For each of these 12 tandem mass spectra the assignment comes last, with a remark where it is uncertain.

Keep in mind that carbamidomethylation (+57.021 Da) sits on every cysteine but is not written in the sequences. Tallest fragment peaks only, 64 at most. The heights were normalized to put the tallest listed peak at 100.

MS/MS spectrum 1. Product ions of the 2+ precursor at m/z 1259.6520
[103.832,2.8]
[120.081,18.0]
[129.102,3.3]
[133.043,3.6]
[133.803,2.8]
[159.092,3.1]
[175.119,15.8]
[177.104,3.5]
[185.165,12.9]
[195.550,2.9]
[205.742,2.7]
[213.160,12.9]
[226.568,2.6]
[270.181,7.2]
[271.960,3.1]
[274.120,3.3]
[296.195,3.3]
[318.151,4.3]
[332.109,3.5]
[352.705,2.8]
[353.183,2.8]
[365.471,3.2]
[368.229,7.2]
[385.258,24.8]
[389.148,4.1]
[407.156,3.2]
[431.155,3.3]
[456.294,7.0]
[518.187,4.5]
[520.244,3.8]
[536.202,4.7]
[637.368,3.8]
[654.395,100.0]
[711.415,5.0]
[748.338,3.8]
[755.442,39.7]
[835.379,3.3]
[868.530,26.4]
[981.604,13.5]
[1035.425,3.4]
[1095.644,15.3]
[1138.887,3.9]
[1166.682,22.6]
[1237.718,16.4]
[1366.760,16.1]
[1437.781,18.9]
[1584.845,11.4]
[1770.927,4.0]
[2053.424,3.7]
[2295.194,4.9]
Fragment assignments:
175.119,y(1) +R
385.258,y(3) +PI
456.294,y(4) +A
654.395,y(6) +PT
755.442,y(7) +T
868.530,y(8) +L
981.604,y(9) +L
1095.644,y(10) +N
1166.682,y(11) +A
1237.718,y(12) +A
1366.760,y(13) +E
1437.781,y(14) +A
1584.845,y(15) +F
1770.927,y(16) +W
213.160,b(2) +VL
270.181,b(3) +G
748.338,b(7)
368.229,y(3)-17
637.368,y(6)-17
185.165,a(2)
332.109,internal SDE
407.156,internal GFSD
431.155,internal DEW
518.187,internal SDEW
120.081,imm F
159.092,imm W
Best match: VLGFSDEWFAEAANLLTPTAPIR
Estimated probability: 0.99

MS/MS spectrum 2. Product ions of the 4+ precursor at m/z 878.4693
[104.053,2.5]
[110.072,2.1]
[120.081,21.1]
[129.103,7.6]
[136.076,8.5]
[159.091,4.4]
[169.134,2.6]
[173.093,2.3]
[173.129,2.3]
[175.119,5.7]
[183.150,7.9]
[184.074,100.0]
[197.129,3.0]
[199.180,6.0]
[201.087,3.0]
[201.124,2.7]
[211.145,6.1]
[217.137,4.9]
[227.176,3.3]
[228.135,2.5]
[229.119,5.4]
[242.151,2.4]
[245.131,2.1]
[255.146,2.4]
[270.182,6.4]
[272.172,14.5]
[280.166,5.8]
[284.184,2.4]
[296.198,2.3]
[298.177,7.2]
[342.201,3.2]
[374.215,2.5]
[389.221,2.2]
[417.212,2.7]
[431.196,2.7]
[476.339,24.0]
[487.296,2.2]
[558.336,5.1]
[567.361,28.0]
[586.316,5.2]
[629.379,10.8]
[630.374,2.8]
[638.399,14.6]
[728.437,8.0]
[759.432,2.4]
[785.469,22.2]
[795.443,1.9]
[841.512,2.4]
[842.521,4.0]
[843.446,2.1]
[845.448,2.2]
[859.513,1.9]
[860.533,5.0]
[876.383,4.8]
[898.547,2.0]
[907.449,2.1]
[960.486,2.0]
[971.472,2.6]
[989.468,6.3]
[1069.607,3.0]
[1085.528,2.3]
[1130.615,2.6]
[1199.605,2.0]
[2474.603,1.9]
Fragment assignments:
175.119,y(1) +R
272.172,y(2) +P
567.361,y(5) +PVV
284.184,y(5)^2
638.399,y(6) +A
785.469,y(7) +F
898.547,y(8) +I
1069.607,y(10) +GN
843.446,y(16)^2
173.093,b(2) +AT
876.383,b(9)
989.468,b(10) +L
255.146,y(2)-17
971.472,b(10)-18
228.135,internal GVA
270.182,internal LGV
280.166,internal PLS-18
296.198,internal VVP
298.177,internal PLS
342.201,internal DLL
104.053,imm M
120.081,imm F
Best match: ATSAETSDLLLLDVVPLSLGVAM[Oxidation]EGNIFAPVVPR
Estimated probability: 0.90

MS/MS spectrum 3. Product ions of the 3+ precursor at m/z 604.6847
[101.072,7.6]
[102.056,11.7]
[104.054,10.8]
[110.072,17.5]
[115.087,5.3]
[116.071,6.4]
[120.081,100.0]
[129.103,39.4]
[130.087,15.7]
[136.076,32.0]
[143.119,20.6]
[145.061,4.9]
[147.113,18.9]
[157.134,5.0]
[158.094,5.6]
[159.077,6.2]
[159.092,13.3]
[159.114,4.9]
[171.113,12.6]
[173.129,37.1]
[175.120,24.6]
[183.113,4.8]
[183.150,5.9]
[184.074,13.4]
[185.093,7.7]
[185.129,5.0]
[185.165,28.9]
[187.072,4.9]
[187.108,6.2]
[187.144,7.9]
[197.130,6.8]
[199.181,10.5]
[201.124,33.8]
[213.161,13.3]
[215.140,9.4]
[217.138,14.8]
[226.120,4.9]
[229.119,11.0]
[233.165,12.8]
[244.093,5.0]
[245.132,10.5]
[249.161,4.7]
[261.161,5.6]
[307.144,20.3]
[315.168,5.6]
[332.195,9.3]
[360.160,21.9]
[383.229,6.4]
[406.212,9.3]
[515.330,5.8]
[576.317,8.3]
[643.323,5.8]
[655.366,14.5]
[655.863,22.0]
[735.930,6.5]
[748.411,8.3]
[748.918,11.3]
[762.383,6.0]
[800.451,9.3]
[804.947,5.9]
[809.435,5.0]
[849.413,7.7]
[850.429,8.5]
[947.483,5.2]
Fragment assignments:
147.113,y(1) +K
332.195,y(4) +GGA
735.930,y(14)^2
800.451,y(15)^2 +E
213.161,b(2) +VL
129.103,y(1)-18
130.087,y(1)-17
201.124,y(2)-17
315.168,y(4)-17
185.165,a(2)
101.072,imm Q
102.056,imm E
120.081,imm F
Best match: VLESPQRPFLSILGGAK
Estimated probability: 0.90

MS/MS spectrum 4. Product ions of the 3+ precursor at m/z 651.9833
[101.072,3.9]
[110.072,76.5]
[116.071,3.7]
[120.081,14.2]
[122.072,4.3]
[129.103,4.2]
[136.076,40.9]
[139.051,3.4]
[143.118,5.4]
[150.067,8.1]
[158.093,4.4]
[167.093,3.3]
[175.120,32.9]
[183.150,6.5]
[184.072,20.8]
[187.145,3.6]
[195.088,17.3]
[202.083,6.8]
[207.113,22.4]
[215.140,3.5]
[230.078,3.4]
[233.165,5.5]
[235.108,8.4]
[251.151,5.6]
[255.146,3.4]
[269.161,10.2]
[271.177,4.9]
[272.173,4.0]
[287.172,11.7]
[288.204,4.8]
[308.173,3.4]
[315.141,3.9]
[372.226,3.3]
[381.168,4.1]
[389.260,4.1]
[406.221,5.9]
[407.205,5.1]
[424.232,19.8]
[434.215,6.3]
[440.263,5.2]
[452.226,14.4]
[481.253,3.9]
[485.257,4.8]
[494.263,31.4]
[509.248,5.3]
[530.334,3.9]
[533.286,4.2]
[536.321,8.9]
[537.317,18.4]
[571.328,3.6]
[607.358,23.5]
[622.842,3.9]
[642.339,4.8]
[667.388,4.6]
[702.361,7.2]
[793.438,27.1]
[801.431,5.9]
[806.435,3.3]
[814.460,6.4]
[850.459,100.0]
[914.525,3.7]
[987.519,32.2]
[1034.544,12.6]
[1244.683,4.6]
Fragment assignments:
175.120,y(1) +R
530.334,y(4) +LLE
667.388,y(5) +H
814.460,y(6) +F
1034.544,y(8) +GY
1244.683,y(10) +PI
622.842,y(10)^2
235.108,b(2) +YA
158.093,y(1)-17
207.113,a(2)
110.072,imm H
120.081,imm F
136.076,imm Y
Best match: YAEGSDSPIGYFHLLER
Estimated probability: 0.85
Competing matches: another sequence or form, 0.15

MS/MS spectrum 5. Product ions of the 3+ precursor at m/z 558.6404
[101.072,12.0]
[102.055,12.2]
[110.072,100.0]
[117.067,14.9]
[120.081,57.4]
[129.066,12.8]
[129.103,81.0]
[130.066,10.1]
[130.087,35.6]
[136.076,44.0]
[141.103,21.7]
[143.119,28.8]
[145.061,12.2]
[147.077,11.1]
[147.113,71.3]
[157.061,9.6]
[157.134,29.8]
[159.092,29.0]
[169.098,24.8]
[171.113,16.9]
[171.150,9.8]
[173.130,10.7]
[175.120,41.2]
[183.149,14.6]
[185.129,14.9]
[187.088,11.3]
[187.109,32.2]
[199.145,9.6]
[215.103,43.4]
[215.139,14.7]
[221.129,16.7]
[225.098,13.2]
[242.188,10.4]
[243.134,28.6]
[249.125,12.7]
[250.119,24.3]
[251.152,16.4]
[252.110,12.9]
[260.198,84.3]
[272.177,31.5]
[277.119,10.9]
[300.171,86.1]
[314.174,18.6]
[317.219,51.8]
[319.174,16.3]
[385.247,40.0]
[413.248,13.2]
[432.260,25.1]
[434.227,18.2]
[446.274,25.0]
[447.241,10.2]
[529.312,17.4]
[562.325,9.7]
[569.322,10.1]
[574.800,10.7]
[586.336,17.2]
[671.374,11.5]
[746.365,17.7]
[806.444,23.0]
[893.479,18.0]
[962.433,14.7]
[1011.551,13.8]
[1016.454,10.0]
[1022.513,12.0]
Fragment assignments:
147.113,y(1) +K
432.260,y(3) +WV
569.322,y(4) +H
1011.551,y(9)
574.800,y(10)^2 +H
215.103,b(2) +VD
314.174,b(3) +V
129.103,y(1)-18
130.087,y(1)-17
187.109,a(2)
110.072,imm H
159.092,imm W
Best match: VDVVIHNGATVHWVK
Estimated probability: 0.99

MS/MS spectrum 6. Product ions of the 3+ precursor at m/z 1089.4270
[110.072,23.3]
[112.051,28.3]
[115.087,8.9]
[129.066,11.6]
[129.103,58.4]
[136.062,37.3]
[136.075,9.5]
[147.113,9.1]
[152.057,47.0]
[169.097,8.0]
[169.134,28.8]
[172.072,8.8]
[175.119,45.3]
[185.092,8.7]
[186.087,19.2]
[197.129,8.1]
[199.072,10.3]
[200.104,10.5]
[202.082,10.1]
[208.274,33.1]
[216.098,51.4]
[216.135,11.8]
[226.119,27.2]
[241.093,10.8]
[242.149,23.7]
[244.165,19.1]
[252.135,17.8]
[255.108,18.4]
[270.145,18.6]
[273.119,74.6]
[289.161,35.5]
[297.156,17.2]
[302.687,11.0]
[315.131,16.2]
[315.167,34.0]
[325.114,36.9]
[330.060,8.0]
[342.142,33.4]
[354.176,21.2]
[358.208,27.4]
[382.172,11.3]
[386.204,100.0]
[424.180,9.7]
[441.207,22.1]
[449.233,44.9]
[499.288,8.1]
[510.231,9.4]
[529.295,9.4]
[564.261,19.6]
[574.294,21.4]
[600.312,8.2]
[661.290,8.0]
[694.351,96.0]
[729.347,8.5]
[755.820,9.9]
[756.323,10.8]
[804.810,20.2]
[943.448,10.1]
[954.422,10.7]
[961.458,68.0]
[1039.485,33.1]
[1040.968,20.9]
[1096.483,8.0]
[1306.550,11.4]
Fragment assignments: no assignments
Best match: not identified

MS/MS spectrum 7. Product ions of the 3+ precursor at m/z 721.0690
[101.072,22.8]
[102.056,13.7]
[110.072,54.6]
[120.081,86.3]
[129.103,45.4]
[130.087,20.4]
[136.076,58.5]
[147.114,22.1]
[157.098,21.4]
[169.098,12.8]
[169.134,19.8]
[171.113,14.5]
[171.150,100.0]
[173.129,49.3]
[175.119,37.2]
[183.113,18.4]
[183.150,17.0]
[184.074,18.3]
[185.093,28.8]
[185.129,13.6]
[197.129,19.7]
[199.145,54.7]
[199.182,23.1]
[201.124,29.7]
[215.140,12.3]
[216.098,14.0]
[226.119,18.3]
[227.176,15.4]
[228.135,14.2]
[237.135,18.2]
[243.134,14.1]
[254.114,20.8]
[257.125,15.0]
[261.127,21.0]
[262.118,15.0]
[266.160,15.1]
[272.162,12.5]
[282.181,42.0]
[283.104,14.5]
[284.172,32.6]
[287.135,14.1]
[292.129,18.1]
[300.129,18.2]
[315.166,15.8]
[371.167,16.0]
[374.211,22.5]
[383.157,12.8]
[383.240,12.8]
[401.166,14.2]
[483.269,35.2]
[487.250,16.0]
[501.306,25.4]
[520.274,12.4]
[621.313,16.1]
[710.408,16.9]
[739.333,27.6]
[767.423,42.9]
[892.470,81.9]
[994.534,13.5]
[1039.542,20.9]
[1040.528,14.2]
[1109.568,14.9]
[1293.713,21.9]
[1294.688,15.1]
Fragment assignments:
147.114,y(1) +K
284.172,y(2) +H
383.240,y(3) +V
710.408,y(6) +PMV
767.423,y(7) +G
994.534,y(9) +NL
1109.568,y(10) +D
1293.713,y(12) +AL
199.145,b(2) +VV
129.103,y(1)-18
130.087,y(1)-17
266.160,y(2)-18
282.181,b(3)-18
171.150,a(2)
257.125,internal GQA
300.129,internal NGQ
315.166,internal TVN
371.167,internal NGQA
101.072,imm Q
110.072,imm H
Best match: VVTVNGQAVALDNLGPMVVHK
Estimated probability: 0.90

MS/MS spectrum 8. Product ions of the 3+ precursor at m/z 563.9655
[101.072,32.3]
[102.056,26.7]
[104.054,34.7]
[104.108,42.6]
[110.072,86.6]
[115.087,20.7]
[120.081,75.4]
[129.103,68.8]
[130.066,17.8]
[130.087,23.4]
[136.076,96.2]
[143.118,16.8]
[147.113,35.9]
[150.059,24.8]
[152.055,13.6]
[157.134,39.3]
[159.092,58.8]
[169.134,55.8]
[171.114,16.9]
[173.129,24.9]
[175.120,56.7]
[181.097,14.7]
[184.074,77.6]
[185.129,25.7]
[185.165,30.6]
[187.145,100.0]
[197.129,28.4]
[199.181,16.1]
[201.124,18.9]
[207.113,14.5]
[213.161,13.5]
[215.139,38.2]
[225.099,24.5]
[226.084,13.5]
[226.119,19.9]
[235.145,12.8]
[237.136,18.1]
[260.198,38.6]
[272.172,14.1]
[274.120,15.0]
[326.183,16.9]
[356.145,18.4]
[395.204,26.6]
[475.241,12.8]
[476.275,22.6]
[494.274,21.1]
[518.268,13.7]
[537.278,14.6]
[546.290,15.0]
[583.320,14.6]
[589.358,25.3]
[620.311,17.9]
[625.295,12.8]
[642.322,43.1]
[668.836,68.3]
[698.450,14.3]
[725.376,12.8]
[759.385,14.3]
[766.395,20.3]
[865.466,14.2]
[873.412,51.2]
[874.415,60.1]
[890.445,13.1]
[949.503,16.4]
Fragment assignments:
147.113,y(1) +K
260.198,y(2) +L
476.275,y(4) +TD
589.358,y(5) +L
949.503,y(8) +SSW
642.322,b(6)
129.103,y(1)-18
130.087,y(1)-17
120.081,b(2)-18^2
625.295,b(6)-17
101.072,imm Q
102.056,imm E
159.092,imm W
Best match: KQAGQEVSSWLTDLK
Estimated probability: 0.90

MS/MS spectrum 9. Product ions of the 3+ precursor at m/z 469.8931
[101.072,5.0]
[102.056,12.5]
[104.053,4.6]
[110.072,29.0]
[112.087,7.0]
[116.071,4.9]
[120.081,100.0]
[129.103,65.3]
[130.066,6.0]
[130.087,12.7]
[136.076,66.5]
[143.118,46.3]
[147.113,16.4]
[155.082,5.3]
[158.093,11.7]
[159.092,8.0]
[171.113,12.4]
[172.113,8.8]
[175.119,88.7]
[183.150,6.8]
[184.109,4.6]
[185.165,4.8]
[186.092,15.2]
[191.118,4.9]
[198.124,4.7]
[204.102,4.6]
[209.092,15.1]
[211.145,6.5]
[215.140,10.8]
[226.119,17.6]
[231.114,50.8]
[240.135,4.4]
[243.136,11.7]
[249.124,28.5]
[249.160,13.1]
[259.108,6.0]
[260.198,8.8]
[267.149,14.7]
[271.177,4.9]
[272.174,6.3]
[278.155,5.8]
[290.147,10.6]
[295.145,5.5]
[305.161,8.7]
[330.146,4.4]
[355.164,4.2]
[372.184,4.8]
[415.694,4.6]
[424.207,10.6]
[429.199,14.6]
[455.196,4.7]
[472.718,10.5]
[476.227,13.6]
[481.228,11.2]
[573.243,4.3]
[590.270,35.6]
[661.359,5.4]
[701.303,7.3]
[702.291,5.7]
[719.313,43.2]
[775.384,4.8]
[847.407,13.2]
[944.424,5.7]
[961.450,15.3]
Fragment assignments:
175.119,y(1) +R
290.147,y(2) +D
476.227,y(3) +W
590.270,y(4) +N
719.313,y(5) +E
847.407,y(6) +K
424.207,y(6)^2
961.450,y(7) +N
481.228,y(7)^2
158.093,y(1)-17
573.243,y(4)-17
701.303,y(5)-18
702.291,y(5)-17
415.694,y(6)-17^2
944.424,y(7)-17
472.718,y(7)-17^2
259.108,b(2)-18
330.146,b(3)-18
102.056,a(1)
249.124,a(2)
143.118,internal AV-28
171.113,internal AV
112.087,imm R-17
120.081,imm F
159.092,imm W
Best match: EFAVNKENWDR
Estimated probability: 0.99

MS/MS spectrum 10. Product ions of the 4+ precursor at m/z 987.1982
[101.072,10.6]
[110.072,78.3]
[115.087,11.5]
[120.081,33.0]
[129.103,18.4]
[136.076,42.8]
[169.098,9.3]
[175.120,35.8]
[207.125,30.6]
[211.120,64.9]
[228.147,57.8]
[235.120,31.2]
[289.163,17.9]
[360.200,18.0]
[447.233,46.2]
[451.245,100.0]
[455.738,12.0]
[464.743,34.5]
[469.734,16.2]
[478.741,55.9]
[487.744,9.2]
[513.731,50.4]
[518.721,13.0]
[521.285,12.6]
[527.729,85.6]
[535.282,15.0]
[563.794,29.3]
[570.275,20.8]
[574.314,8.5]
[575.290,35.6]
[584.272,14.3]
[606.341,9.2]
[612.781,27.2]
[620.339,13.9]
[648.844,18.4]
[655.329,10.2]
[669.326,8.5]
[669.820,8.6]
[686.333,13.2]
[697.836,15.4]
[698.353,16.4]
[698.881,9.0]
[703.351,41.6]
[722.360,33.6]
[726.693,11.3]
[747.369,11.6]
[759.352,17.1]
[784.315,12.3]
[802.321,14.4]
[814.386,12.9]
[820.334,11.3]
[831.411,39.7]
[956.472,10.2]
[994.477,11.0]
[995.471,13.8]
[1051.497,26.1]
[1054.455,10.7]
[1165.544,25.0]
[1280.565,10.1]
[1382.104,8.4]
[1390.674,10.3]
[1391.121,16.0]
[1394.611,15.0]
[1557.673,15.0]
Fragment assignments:
175.120,y(1) +R
289.163,y(2) +N
360.200,y(3) +A
447.233,y(4) +S
575.290,y(5) +Q
703.351,y(6) +Q
831.411,y(7) +Q
994.477,y(8) +Y
1051.497,y(9) +G
1165.544,y(10) +N
1280.565,y(11) +D
1394.611,y(12) +N
1557.673,y(13) +Y
228.147,b(2) +AR
820.334,b(8)
1054.455,b(10) +PH
527.729,b(10)^2
584.272,b(11)^2 +I
612.781,b(12)^2 +G
669.326,b(13)^2 +L
697.836,b(14)^2 +G
747.369,b(15)^2 +V
759.352,b(23)^3
1391.121,b(27)^2
814.386,y(7)-17
211.120,b(2)-17
451.245,b(5)-98
722.360,b(8)-98
802.321,b(8)-18
956.472,b(10)-98
478.741,b(10)-98^2
518.721,b(10)-18^2
535.282,b(11)-98^2
563.794,b(12)-98^2
620.339,b(13)-98^2
648.844,b(14)-98^2
207.125,internal PH-28
235.120,internal PH
101.072,imm Q
110.072,imm H
136.076,imm Y
Best match: ARPGS[Phospho]PSSPHIGLGVMSPTHDGGIYNDNGYQQQSANR
Estimated probability: 0.90
Competing matches: ARPGSPSS[Phospho]PHIGLGVMSPTHDGGIYNDNGYQQQSANR, 0.05

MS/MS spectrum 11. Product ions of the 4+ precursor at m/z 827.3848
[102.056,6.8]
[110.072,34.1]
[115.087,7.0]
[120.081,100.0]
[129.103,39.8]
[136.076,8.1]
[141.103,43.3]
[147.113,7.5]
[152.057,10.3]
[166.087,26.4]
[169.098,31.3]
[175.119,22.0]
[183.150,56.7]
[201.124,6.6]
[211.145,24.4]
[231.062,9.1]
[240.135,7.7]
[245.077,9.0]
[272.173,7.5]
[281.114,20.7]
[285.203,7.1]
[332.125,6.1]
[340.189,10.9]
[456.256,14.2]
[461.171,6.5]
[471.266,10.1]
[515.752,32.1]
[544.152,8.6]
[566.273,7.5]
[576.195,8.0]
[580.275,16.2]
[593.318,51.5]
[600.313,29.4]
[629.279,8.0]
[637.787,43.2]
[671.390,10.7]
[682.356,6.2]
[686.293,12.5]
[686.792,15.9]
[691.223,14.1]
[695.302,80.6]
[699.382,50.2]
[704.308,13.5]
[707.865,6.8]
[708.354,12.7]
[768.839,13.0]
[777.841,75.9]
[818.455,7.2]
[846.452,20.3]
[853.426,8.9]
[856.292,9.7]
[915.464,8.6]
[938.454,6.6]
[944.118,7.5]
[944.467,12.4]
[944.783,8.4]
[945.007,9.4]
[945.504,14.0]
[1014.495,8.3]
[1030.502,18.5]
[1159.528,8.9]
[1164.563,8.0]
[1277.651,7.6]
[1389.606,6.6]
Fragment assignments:
175.119,y(1) +R
272.173,y(2) +P
456.256,y(4) +PS
593.318,y(5) +H
708.354,y(6) +D
1164.563,y(10)
1277.651,y(11) +I
707.865,y(12)^2 +H
853.426,y(15)^2 +PGH
169.098,b(2) +PA
1030.502,y(18)-17^2
141.103,a(2)
340.189,internal PIE
102.056,imm E
110.072,imm H
Best match: PAPIEEGSNT[Phospho]PGRQSPGHHIELVDDHPSPR
Estimated probability: 0.40
Competing matches: PAPIEEGSNTPGRQS[Phospho]PGHHIELVDDHPSPR, 0.30; PAPIEEGS[Phospho]NTPGRQSPGHHIELVDDHPSPR, 0.15

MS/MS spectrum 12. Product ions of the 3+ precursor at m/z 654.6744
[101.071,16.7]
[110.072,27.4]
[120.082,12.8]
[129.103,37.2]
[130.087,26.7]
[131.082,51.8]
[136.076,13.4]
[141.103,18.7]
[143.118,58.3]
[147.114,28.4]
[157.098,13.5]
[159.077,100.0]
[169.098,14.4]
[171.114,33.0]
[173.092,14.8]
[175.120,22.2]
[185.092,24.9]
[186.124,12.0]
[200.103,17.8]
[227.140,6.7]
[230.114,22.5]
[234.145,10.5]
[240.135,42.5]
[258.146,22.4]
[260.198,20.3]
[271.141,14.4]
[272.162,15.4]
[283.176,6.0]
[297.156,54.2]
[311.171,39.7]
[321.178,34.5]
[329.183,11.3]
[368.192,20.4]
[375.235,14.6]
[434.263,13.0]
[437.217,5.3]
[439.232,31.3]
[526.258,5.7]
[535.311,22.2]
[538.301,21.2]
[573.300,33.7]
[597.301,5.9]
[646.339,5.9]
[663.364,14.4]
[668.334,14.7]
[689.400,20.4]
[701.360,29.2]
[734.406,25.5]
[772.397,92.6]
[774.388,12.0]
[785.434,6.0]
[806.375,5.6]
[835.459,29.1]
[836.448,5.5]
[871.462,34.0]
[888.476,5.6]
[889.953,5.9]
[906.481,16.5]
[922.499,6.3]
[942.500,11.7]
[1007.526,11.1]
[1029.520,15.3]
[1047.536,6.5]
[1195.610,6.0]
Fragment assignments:
147.114,y(1) +K
234.145,y(2) +S
321.178,y(3) +S
434.263,y(4) +L
535.311,y(5) +T
663.364,y(6) +Q
734.406,y(7) +A
835.459,y(8) +T
906.481,y(9) +A
1007.526,y(10) +T
1195.610,y(12) +ST
159.077,b(2) +SA
230.114,b(3) +A
526.258,b(6) +PAQ
597.301,b(7) +A
668.334,b(8) +A
129.103,y(1)-18
130.087,y(1)-17
646.339,y(6)-17
888.476,y(9)-18
774.388,y(16)-17^2
131.082,a(2)
240.135,internal AAP
258.146,internal AVS
271.141,internal AQA
297.156,internal PAQ
311.171,internal AAPA
329.183,internal AAVS
368.192,internal APAQ
439.232,internal PAQAA
538.301,internal PAQAAV
101.071,imm Q
Best match: SAAPAQAAVSTTATAQTLSSK
Estimated probability: 0.99

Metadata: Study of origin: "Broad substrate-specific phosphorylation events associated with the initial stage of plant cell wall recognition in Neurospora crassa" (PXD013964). Organism(s): Neurospora crassa. Protein digestion was performed with trypsin. For these measurements the instrument was Q Exactive.